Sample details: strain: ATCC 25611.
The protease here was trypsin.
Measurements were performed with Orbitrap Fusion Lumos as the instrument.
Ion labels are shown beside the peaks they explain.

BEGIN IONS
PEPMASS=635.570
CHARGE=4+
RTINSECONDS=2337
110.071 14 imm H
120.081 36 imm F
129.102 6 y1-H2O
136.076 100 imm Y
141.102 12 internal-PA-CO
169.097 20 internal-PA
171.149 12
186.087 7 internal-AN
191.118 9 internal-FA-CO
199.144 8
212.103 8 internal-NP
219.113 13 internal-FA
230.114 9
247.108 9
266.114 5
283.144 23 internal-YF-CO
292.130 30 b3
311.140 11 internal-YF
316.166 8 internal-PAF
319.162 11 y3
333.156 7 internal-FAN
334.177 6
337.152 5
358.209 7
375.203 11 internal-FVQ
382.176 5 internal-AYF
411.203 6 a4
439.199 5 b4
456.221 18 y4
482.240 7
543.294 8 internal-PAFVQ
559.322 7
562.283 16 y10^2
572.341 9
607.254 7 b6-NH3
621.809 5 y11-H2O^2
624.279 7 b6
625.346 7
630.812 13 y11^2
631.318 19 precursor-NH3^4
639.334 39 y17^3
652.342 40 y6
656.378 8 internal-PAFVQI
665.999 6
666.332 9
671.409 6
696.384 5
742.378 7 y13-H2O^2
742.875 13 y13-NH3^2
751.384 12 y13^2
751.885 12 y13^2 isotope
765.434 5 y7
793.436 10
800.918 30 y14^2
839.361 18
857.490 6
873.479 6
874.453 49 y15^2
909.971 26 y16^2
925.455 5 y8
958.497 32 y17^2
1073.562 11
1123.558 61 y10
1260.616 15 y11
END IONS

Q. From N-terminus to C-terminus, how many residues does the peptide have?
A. A total of 23 residues.

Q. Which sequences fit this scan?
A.
- GAYFANPAFVQIHPTC[Carbamidomethyl]IPVHGDK (99%)

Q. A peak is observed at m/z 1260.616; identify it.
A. m/z 1260.616 represents y11, namely the last 11 residues (HPTCIPVHGDK), charge 1+.

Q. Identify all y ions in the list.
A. y3, y4, y6, y7, y8, y10, y11, y13, y14, y15, y16 and y17.